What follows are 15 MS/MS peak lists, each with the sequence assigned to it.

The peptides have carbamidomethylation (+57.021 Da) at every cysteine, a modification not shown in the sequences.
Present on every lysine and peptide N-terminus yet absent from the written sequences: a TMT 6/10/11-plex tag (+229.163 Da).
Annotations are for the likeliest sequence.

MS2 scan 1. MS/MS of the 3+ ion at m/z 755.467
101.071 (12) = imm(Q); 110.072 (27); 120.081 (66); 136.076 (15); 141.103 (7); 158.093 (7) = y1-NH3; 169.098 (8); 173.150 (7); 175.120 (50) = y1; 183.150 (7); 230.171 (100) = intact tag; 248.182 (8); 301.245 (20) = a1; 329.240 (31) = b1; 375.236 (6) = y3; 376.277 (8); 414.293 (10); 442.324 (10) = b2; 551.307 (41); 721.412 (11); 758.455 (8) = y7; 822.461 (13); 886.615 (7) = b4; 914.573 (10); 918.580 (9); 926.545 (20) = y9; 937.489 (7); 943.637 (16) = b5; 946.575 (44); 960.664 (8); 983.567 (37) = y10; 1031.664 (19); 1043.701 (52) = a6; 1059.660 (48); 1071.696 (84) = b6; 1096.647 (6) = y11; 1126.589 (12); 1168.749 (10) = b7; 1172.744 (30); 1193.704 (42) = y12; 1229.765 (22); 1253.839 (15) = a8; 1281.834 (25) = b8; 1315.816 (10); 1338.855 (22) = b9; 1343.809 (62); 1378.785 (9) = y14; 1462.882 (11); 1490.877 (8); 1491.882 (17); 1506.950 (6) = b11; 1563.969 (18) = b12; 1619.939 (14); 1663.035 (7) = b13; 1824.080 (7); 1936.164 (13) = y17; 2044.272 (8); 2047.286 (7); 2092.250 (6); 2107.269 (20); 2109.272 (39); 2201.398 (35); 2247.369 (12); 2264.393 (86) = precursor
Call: VLSKGQPLGPAGVQVSLR
Confidence: 0.99

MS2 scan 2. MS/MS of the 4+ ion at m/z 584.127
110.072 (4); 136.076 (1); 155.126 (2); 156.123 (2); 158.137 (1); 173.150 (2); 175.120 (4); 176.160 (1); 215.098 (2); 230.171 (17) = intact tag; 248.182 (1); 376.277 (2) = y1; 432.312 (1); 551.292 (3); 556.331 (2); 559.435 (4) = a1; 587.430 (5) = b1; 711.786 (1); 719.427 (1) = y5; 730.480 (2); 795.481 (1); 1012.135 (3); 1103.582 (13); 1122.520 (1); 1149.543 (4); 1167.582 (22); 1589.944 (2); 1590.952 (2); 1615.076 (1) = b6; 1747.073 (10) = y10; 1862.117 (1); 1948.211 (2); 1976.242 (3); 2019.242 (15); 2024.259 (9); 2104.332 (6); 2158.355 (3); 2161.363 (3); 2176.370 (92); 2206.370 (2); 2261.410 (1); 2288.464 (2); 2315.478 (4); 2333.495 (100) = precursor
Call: KPSKKEGGTQK
Confidence: 0.90

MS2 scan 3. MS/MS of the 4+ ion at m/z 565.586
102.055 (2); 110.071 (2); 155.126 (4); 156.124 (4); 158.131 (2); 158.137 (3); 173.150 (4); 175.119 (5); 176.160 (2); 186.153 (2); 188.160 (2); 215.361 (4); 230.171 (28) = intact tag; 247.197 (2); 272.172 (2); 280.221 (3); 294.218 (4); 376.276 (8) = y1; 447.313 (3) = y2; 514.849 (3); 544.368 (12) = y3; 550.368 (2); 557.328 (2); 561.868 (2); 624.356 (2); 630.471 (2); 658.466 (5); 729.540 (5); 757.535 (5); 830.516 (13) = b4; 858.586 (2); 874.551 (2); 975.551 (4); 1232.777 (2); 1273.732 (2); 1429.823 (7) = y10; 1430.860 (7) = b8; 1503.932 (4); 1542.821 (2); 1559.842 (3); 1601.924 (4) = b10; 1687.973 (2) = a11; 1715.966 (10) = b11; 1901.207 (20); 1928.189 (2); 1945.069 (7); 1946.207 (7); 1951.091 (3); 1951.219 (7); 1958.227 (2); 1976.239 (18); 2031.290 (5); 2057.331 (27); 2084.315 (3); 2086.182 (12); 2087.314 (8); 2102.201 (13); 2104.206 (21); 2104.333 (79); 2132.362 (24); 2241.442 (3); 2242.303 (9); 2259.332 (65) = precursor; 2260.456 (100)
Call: GKADAGKDGNNPAK
Confidence: 0.90

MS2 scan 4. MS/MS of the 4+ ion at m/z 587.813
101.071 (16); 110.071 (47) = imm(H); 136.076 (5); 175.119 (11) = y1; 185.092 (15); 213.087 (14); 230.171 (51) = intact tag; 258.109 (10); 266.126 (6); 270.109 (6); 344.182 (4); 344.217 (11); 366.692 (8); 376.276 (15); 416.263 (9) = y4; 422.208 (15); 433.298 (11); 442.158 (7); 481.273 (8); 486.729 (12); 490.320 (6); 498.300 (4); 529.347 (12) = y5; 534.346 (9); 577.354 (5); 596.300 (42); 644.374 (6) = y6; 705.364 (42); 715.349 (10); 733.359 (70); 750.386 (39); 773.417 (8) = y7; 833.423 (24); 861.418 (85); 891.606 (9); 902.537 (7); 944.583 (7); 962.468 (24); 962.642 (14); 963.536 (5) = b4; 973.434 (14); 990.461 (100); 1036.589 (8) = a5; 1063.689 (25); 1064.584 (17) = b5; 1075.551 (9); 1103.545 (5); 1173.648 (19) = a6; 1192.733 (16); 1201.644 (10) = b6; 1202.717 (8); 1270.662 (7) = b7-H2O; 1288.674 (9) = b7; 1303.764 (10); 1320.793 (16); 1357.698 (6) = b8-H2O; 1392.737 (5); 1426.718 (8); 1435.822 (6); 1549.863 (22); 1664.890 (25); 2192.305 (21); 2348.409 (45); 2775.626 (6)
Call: TDKCTHSSSIEDLALGR
Confidence: 0.90

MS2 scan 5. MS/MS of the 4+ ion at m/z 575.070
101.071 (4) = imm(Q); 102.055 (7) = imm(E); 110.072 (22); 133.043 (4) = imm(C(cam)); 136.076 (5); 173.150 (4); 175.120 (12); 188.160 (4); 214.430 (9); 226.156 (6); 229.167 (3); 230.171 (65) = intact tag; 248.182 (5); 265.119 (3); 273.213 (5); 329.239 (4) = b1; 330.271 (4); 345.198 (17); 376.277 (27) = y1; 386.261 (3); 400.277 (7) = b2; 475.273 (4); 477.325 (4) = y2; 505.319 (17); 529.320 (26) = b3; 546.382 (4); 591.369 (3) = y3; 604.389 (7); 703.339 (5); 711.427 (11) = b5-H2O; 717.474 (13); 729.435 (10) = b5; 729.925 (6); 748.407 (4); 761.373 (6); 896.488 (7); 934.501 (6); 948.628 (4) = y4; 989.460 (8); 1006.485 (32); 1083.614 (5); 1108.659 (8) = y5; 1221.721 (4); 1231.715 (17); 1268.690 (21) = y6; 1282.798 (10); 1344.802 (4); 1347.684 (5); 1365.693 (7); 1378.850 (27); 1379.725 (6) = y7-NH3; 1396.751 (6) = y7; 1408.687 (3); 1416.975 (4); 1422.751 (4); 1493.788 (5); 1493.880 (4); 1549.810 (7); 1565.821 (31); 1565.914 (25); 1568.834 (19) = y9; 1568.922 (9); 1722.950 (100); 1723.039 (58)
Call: VAELSATQCCKNTK
Confidence: 0.99

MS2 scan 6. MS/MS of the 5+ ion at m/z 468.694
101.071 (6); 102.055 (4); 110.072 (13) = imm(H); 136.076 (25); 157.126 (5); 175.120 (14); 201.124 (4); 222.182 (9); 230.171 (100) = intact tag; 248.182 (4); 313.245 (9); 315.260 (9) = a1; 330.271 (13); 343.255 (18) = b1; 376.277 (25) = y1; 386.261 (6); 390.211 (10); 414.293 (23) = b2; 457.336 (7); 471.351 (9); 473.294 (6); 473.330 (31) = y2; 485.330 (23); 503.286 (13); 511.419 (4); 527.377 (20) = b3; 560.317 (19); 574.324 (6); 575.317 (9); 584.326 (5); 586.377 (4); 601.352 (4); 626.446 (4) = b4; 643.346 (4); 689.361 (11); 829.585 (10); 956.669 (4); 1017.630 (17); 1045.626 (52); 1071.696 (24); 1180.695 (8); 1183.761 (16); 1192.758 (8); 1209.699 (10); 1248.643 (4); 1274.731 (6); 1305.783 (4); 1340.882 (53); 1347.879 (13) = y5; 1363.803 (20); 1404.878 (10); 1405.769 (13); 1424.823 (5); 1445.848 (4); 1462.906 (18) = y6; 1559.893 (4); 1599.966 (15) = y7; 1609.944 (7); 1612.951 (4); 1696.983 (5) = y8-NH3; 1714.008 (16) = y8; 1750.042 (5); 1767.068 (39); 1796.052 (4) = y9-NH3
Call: IAIVNHDKCKPK
Confidence: 0.99

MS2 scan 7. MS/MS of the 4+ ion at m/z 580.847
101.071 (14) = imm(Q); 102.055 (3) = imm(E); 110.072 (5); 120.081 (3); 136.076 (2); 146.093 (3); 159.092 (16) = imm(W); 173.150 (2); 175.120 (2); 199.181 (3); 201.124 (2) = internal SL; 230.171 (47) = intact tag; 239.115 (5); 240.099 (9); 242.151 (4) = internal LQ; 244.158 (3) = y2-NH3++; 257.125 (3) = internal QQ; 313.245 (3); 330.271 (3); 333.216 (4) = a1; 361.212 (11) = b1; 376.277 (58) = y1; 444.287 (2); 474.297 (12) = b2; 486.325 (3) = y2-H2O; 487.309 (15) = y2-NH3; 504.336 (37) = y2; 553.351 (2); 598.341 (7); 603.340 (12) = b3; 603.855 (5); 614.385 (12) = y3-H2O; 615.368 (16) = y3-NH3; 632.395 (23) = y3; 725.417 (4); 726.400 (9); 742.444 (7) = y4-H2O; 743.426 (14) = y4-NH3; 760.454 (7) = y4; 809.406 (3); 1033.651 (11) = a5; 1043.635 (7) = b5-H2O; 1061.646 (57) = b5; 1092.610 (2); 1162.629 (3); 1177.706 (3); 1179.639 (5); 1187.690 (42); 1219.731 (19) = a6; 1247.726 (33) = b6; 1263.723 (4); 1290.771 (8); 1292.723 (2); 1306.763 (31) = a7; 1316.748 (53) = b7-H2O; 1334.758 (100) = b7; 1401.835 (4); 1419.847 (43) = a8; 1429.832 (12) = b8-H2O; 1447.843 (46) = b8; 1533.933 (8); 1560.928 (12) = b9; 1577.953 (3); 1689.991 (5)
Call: MLETKWSLLQQQK
Confidence: 0.99

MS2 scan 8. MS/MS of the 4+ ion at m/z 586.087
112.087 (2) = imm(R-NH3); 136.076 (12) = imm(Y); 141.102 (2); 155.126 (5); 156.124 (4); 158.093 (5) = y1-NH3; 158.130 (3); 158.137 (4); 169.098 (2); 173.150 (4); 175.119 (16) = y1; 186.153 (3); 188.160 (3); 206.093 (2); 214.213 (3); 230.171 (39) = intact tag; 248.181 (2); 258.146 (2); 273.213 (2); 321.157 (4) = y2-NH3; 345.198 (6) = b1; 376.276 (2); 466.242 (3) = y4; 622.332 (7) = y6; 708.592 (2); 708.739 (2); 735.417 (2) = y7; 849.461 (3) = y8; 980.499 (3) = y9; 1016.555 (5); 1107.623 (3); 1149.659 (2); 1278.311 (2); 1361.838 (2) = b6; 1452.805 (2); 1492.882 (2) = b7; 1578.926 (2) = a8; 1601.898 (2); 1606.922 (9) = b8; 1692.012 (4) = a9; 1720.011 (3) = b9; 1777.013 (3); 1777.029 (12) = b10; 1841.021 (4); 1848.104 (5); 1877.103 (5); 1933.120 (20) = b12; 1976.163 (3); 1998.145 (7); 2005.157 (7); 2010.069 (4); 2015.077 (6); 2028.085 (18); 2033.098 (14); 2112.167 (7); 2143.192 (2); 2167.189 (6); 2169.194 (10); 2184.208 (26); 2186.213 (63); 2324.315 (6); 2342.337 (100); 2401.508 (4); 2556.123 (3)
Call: DTNSKKMNLGVGAYR
Confidence: 0.99

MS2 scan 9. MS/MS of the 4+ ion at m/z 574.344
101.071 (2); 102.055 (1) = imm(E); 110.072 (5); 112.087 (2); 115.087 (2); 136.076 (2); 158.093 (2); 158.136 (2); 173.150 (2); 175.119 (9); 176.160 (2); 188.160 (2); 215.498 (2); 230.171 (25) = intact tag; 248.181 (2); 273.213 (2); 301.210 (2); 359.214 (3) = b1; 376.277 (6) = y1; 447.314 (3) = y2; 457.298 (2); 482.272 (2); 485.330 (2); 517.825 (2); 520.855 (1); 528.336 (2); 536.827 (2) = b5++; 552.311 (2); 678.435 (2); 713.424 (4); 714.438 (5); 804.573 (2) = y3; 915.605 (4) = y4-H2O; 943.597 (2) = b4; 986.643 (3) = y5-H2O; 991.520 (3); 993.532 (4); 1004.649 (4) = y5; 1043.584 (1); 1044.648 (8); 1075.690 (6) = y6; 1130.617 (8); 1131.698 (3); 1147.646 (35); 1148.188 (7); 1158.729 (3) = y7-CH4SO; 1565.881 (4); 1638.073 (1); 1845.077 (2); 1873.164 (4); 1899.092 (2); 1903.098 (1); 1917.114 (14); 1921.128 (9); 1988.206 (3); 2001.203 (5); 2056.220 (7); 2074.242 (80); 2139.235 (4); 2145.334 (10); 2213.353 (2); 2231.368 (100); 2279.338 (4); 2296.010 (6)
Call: ELNKEM[Oxidation]AAEKAK
Confidence: 0.90

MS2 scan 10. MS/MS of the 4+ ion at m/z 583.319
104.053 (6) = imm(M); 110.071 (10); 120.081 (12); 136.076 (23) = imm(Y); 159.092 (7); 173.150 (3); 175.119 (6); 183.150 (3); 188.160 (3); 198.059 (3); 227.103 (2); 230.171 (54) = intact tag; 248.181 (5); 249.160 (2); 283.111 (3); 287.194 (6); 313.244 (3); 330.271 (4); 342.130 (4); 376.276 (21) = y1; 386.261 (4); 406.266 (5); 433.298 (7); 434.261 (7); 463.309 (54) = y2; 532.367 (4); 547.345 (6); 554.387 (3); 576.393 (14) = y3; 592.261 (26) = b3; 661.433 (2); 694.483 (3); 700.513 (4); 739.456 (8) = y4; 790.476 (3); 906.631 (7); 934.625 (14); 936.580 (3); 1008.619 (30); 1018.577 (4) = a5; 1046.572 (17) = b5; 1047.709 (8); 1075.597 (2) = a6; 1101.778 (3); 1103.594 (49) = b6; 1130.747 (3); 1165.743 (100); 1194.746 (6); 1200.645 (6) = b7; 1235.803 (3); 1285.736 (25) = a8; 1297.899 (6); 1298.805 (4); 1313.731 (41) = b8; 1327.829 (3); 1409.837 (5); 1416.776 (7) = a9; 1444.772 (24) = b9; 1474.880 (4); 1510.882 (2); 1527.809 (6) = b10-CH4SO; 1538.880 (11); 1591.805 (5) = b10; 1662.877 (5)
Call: SCDPKGPLMM[Oxidation]YISK
Confidence: 0.90
Runners-up: SCDPKGPLM[Oxidation]MYISK 0.05
Too few site-determining ions to place the modification firmly.

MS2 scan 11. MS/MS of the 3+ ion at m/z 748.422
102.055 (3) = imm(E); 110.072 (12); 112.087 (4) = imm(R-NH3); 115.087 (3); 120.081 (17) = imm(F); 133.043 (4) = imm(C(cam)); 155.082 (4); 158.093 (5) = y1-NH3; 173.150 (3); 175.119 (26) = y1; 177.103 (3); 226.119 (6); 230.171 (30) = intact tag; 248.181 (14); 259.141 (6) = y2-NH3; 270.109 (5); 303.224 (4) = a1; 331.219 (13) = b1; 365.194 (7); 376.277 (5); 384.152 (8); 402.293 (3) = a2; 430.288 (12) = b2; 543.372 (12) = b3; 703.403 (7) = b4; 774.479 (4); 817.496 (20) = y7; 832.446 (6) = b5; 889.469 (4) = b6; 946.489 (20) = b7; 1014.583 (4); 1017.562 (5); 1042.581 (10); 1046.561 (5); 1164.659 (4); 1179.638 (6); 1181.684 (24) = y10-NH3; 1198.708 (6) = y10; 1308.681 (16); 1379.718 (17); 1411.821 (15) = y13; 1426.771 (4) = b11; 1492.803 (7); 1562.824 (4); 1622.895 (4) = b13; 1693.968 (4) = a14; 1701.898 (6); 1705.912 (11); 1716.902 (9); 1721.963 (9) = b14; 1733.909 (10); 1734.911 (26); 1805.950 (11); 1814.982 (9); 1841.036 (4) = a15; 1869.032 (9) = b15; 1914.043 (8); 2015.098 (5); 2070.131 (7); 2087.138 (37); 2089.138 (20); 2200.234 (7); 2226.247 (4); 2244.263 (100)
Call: TVLCEGGVPQRPVVFVTR
Confidence: 0.99

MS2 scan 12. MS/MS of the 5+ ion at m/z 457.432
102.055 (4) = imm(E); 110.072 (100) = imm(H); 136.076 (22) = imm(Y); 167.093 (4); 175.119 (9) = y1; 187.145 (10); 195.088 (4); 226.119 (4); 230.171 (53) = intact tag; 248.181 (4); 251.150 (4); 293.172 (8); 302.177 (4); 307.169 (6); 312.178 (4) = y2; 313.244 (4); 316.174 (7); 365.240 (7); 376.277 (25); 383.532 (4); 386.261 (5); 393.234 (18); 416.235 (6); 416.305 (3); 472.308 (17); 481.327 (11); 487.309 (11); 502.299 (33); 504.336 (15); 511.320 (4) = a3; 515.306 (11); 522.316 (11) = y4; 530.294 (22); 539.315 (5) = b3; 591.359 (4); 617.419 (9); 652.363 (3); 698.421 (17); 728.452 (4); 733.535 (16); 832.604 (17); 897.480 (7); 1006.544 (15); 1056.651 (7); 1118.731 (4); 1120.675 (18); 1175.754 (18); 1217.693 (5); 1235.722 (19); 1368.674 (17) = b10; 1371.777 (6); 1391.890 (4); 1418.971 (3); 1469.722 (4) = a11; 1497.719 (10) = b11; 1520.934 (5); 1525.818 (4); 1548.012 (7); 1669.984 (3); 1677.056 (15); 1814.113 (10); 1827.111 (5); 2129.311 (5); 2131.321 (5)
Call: ATHVNTRDEDEYTPLHR
Confidence: 0.90

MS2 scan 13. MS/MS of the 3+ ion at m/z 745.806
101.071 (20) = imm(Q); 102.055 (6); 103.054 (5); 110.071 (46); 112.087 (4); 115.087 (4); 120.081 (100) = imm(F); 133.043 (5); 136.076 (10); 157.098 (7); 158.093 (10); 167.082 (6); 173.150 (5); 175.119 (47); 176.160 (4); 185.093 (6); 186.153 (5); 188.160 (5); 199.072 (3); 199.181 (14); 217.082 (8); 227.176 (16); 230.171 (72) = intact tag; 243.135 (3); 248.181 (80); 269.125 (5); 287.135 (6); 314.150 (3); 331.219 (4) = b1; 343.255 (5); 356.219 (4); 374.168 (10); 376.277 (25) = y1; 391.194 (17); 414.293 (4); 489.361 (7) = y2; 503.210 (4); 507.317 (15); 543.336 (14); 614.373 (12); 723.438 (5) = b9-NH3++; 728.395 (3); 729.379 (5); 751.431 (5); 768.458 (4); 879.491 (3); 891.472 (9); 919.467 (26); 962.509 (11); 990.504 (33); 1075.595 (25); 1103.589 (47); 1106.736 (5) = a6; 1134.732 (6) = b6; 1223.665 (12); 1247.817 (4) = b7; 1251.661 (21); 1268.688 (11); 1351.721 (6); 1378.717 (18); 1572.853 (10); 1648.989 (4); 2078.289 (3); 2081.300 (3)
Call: TVLKSFLSQGQVLK
Confidence: 0.90

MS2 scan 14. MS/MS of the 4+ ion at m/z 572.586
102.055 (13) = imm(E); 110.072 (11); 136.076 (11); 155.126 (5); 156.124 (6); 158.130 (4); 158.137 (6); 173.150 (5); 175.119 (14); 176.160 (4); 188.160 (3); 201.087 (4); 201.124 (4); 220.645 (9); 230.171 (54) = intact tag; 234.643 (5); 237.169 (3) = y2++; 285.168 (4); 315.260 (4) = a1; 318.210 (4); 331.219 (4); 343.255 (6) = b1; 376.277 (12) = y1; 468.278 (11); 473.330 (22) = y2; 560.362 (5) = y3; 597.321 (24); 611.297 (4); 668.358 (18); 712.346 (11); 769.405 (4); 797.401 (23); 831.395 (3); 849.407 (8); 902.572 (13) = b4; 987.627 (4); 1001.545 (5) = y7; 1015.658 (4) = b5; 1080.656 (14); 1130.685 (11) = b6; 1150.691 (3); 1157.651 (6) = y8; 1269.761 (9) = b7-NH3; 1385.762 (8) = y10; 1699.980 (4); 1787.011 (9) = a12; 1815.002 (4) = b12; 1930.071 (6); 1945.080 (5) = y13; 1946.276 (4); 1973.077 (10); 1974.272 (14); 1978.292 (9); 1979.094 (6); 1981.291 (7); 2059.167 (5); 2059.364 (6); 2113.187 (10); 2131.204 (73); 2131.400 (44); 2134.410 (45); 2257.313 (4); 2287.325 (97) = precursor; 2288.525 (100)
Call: LSKDLDRPESQSPK
Confidence: 0.90

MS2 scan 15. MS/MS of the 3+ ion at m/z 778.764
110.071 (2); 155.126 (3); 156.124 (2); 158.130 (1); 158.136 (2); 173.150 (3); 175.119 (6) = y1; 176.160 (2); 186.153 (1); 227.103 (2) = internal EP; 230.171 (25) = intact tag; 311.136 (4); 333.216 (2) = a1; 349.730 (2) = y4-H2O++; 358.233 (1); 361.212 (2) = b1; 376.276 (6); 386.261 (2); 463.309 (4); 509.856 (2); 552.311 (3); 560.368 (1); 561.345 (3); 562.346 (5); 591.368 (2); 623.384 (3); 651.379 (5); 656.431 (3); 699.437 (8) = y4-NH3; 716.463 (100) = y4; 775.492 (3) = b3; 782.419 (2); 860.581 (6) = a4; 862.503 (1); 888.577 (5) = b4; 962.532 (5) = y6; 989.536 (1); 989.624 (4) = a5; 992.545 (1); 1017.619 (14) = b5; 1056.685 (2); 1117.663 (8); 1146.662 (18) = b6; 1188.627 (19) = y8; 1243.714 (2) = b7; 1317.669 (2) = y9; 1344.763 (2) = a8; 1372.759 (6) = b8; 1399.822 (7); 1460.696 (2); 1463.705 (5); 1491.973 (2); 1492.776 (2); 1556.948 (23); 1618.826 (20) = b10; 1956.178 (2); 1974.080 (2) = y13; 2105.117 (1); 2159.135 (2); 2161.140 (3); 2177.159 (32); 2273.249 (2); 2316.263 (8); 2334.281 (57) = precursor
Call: MKGLEEPEMDPKSR
Confidence: 0.99

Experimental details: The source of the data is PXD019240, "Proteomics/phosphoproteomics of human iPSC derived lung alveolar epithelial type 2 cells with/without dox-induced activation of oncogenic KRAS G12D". Biological source: Homo sapiens. Digest: trypsin. Instrument: Q Exactive HF-X. Fragment peaks have been charge-reduced to 1+ wherever their charge could be determined.